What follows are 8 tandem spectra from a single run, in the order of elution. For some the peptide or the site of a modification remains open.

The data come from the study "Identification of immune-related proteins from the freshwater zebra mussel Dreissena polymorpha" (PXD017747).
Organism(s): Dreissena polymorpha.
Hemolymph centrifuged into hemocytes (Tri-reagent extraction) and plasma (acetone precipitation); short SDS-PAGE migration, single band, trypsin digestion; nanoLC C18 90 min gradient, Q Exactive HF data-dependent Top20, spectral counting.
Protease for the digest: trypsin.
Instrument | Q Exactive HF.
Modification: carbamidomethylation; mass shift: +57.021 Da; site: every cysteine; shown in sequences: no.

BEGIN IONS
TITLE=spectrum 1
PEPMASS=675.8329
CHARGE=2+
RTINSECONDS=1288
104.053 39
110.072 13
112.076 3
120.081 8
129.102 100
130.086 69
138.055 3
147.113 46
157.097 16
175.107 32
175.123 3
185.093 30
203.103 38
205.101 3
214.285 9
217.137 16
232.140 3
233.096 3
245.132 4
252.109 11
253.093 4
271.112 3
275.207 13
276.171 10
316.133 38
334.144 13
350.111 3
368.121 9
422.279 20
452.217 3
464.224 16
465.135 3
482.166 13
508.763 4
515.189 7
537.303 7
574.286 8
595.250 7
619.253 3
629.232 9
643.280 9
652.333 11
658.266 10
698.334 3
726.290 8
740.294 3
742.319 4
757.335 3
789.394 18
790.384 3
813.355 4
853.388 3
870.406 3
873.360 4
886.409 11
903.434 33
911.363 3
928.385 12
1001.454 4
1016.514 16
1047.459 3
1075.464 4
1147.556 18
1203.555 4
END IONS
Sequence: TTMINHDDFKK isolated at M+1 (confidence 0.99)
Matched intensity: 84%
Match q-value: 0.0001
Annotation: 104.053 imm M, 110.072 imm H, 120.081 imm F, 129.102 y1-H2O+, 130.086 y1-NH3+, 147.113 y1+, 175.107 a2+, 185.093 b2-H2O+, 203.103 b2+, 205.101 int. TM-CO, 217.137 int. MI-CO, 233.096 int. TM, 245.132 int. MI, 252.109 int. NH, 253.093 int. HD, 275.207 y2+, 276.171 int. FK, 316.133 b3-H2O+, 334.144 b3+, 368.121 int. HDD, 422.279 y3+, 452.217 y7++, 482.166 int. NHDD, 508.763 y8++, 515.189 int. HDDF, 537.303 y4+, 574.286 y9++, 652.333 y5+, 698.334 b6+, 789.394 y6+, 813.355 b7+, 886.409 y7-NH3+, 903.434 y7+, 911.363 b8-NH3+, 928.385 b8+, 1016.514 y8+, 1047.459 a9+, 1075.464 b9+, 1147.556 y9+, 1203.555 b10+

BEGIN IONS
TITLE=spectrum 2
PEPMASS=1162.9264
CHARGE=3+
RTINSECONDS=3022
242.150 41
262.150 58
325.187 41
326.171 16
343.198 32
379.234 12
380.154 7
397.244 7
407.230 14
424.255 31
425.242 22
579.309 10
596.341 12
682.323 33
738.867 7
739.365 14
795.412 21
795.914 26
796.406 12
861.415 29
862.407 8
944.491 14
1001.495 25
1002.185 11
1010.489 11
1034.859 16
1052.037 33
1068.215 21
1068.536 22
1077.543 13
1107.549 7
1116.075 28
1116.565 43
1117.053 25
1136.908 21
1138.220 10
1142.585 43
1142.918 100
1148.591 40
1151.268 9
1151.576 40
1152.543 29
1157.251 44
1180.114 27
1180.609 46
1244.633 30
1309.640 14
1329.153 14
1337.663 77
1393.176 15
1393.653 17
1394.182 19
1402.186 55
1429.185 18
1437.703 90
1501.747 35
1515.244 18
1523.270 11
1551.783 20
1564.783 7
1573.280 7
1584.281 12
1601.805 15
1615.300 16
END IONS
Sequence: QLTVK[+43.0058]AEGEEKQTNQAVLISMQRPGSQTESR (confidence 0.90)
Precursor mass error: +1.2 ppm
Matched intensity: 55%
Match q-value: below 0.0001
From protein: Uncharacterized protein (DPMN_108715, A0A9D4K9F4)
Position in protein: 920-950
Annotation: 242.150 b2+, 262.150 y2+, 325.187 b3-H2O+, 326.171 b3-NH3+, 343.198 b3+, 407.230 b7++, 424.255 b4-H2O+, 425.242 b4-NH3+, 596.341 b5-NH3+, 682.323 y12++, 738.867 y13++, 795.412 y14++, 795.914 y14++ iso1, 861.415 y8+, 944.491 y17++, 1052.037 y19++, 1107.549 y20-NH3++, 1116.075 y20++, 1157.251 precursor-NH3+++, 1180.114 y21++, 1180.609 y21++ iso1, 1244.633 y22++, 1329.153 y24-NH3++, 1337.663 y24++, 1393.176 y25-H2O++, 1402.186 y25++, 1429.185 y26-NH3++, 1437.703 y26++, 1523.270 y27++

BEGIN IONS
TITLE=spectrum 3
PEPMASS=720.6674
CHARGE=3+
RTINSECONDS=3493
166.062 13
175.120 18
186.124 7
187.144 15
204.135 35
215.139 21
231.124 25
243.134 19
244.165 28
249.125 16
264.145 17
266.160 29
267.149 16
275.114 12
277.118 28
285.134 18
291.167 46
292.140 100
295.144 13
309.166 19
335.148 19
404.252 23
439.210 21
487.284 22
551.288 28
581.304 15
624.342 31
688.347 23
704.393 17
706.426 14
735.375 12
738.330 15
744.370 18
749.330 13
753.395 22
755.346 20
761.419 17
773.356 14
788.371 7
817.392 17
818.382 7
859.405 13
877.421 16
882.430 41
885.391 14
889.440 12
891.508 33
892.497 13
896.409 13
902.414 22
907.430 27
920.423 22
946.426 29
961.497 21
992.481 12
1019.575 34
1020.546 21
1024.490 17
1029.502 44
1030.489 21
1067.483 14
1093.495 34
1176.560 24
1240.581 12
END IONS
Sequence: [+43.0058]-KHFETSFFFEEHM[+15.9949]ISGK (confidence 0.55) or K[+43.0058]HFETSFFFEEHM[+15.9949]ISGK (confidence 0.35)
These differ only in where the modification sits.
Annotation for the first candidate: 186.124 y2-H2O+, 204.135 y2+, 291.167 y3+, 292.140 b2-NH3+, 309.166 b2+, 335.148 b5-NH3++, 404.252 y4+, 439.210 b3-NH3+, 551.288 y5+, 688.347 y6+, 755.346 b6-H2O+, 773.356 b6+, 788.371 y13++, 817.392 y7+, 882.430 y8-CH4SO+, 902.414 b7-H2O+, 920.423 b7+, 946.426 y8+, 1029.502 y9-CH4SO+, 1067.483 b8+, 1093.495 y9+, 1240.581 y10+

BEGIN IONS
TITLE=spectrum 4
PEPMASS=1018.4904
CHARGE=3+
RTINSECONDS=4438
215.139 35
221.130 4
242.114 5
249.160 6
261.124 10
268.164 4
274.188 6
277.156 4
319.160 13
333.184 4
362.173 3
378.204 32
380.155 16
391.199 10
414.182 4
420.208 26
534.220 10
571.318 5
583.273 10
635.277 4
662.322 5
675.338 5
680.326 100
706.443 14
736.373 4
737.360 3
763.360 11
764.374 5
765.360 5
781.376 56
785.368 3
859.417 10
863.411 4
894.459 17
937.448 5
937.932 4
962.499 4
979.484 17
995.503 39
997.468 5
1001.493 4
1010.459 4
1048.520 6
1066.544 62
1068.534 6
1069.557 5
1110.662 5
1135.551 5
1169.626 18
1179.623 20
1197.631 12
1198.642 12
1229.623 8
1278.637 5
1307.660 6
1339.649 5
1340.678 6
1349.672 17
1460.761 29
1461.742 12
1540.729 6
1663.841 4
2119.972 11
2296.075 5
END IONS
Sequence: TLYINMKDPTTAYSNCIATITPYTGDK isolated at M+1 (confidence 0.85) or TLYINMKDPTTAYSN[+0.9840]CIATITPYTGDK (confidence 0.10)
The extra dalton could be deamidation or an isotope peak.
Matched intensity: 67%
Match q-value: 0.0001
From protein: Uncharacterized protein (DPMN_163179, A0A9D4ERL0)
Position in protein: 446-472
Annotation for the first candidate: 215.139 b2+, 249.160 int. LY-CO, 261.124 int. PY, 277.156 int. LY, 319.160 y3+, 362.173 int. TPY, 378.204 b3+, 391.199 int. YIN, 420.208 y4+, 534.220 int. PYTGD, 583.273 y5+, 662.322 y6-H2O+, 675.338 b12++, 680.326 y6+, 736.373 b6+, 763.360 y7-H2O+, 781.376 y7+, 894.459 y8+, 979.484 b8+, 995.503 y9+, 1048.520 y10-H2O+, 1066.544 y10+, 1179.623 y11+, 1278.637 b11+, 1339.649 y12+, 1349.672 b12+, 1540.729 y14+

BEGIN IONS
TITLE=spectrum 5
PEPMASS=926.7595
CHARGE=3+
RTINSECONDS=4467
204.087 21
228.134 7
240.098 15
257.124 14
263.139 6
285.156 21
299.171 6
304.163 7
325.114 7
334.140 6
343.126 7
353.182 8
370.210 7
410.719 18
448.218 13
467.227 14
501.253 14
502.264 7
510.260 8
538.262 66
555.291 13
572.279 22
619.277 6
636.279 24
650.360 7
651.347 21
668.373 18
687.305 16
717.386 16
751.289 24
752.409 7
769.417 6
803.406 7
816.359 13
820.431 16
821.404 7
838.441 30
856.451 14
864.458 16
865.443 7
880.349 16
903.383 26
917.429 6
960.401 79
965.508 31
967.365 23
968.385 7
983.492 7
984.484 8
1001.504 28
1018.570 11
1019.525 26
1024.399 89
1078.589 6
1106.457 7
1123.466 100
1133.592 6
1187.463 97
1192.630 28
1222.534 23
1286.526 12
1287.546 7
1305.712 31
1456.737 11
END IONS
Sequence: no peptide assigned

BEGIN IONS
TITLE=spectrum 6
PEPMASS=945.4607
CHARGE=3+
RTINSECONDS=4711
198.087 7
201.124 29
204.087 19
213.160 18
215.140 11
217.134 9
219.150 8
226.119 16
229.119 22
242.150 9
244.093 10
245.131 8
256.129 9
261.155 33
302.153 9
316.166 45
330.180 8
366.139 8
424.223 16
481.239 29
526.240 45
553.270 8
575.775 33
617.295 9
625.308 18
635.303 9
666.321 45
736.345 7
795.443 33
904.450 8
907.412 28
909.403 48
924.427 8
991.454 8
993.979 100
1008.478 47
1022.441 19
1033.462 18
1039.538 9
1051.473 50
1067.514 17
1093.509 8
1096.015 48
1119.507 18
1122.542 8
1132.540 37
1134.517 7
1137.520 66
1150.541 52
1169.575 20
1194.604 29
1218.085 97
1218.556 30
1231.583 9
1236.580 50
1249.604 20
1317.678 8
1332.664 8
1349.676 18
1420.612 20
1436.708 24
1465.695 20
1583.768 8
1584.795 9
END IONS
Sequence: TPATTFTSGNGVVFSQVEVNEGQGYNK isolated at M+3 (confidence 0.80) or TPATTFTSGN[+0.9840]GVVFSQVEVNEGQGYNK isolated at M+2 (confidence 0.05)
The extra dalton could be deamidation or an isotope peak.
From protein: C1q domain-containing protein (DPMN_143321, A0A9D4GDG1)
Position in protein: 120-146
Annotation for the first candidate: 242.150 a3+, 261.155 y2+, 424.223 y3+, 481.239 y4+, 666.321 y6+, 909.403 y8+, 991.454 y9-NH3+, 1008.478 y9+, 1119.507 y10-H2O+, 1137.520 y10+, 1218.556 y11-H2O+, 1236.580 y11+

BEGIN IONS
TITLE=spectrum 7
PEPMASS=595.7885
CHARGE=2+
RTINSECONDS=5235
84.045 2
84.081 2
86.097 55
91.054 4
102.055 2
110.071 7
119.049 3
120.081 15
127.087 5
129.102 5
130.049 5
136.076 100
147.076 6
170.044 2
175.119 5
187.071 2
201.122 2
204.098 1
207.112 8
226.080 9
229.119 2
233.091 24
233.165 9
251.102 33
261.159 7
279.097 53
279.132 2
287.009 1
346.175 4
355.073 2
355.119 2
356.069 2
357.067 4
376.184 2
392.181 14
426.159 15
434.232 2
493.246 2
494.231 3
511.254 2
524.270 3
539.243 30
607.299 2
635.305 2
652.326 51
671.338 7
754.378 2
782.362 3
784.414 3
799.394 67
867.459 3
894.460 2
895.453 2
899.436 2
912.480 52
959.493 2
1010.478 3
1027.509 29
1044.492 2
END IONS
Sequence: YDLFILAEGQ with a sodium ion in place of a proton (+21.982 Da); the site is not settled (confidence 0.90)
From protein: MIB/HERC2 domain-containing protein (DPMN_077952, A0A9D3YQA5)
Position in protein: 374-383
Annotation: 84.045 imm Q-NH3, 86.097 imm L/I, 120.081 imm F, 130.049 y1-NH3+, 136.076 imm Y, 147.076 y1+, 187.071 y2-NH3+, 201.122 int. DL-CO, 204.098 y2+, 229.119 int. DL, 233.165 int. LF-CO, 251.102 a2+, 261.159 int. LF, 279.097 b2+, 355.119 y3+, 376.184 int. DLF, 392.181 b3+, 426.159 y4+, 511.254 a4+, 539.243 b4+, 635.305 y6-NH3+, 652.326 b5+, 782.362 y7-NH3+, 799.394 y7+, 894.460 y8-H2O+, 895.453 y8-NH3+, 912.480 y8+, 1010.478 y9-NH3+, 1027.509 y9+, 1044.492 b9+

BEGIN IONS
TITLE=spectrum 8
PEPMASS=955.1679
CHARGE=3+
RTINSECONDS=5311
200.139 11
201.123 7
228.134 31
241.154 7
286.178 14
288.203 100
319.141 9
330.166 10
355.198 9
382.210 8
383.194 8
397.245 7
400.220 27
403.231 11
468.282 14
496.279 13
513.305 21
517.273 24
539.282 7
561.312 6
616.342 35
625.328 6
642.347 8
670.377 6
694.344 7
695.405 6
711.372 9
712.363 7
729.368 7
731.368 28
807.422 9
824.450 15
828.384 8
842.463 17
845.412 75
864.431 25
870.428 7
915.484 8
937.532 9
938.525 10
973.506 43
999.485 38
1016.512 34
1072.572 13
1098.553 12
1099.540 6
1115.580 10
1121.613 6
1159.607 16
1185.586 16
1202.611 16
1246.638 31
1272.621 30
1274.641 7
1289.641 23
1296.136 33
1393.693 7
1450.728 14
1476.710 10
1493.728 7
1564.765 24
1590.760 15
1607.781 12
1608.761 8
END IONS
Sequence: not identified